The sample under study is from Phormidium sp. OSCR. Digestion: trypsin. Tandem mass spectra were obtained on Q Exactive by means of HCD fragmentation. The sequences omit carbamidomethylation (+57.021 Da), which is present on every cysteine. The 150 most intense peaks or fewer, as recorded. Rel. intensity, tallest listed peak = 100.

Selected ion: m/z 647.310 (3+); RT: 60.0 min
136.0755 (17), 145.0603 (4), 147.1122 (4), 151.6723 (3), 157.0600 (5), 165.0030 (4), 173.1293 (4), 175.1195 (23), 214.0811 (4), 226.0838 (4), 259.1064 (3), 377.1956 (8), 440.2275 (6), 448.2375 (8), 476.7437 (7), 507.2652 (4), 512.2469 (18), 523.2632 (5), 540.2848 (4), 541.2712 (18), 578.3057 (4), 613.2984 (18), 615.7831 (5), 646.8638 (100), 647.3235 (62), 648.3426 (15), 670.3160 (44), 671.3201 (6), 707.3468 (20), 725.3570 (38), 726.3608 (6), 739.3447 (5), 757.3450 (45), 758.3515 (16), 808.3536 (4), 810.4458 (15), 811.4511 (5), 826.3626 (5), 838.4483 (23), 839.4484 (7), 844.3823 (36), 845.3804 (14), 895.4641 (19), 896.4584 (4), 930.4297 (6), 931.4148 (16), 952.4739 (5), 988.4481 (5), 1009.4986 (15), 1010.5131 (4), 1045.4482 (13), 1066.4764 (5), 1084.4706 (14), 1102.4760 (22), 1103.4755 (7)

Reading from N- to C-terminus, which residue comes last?
That is arginine (R).

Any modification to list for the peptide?
No, none to report.

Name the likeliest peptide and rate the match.
RPGETPSLGGGSSSGTSSYR (confidence 0.99)

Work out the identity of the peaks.
757.3450 -> y7, 670.3160 -> y6, 725.3570 -> b7, 844.3823 -> y8, 175.1195 -> y1, 838.4483 -> b8, 1102.4760 -> y12, 707.3468 -> b7-H2O, 895.4641 -> b9, 512.2469 -> y4, 613.2984 -> y5, 541.2712 -> b5, 136.0755 -> imm(Y), 931.4148 -> y9, 758.3515 -> y7 13C, 810.4458 -> a8, 1009.4986 -> b11, 1084.4706 -> y12-H2O, 845.3804 -> y8 13C, 1045.4482 -> y11, 448.2375 -> b9^2+, 839.4484 -> b8 13C, 1103.4755 -> y12 13C, 476.7437 -> b10^2+, 671.3201 -> y6 13C, 726.3608 -> b7 13C, 440.2275 -> b4, 988.4481 -> y10, 952.4739 -> b10, 811.4511 -> a8 13C, 826.3626 -> y8-H2O, 523.2632 -> b5-H2O, 739.3447 -> y7-H2O, 145.0603 -> GS internal, 259.1064 -> GGGS internal